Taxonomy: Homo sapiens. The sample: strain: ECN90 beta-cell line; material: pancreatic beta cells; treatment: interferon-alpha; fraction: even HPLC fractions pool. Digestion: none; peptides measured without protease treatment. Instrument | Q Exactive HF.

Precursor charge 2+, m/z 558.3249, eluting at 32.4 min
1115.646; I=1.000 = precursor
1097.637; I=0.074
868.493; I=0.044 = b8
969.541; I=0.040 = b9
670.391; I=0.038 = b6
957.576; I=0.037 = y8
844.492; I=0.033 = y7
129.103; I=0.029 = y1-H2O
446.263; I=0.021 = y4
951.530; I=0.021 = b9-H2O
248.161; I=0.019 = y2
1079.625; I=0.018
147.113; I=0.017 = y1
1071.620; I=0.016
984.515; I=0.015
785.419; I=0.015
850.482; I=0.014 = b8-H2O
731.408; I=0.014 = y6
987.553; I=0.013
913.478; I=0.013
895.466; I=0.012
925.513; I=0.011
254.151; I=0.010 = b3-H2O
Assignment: GTILREPTTK
Posterior probability: 99%
Not ruled out: -
Molecular formula: C48H86N14O16
Intensity explained: 88%
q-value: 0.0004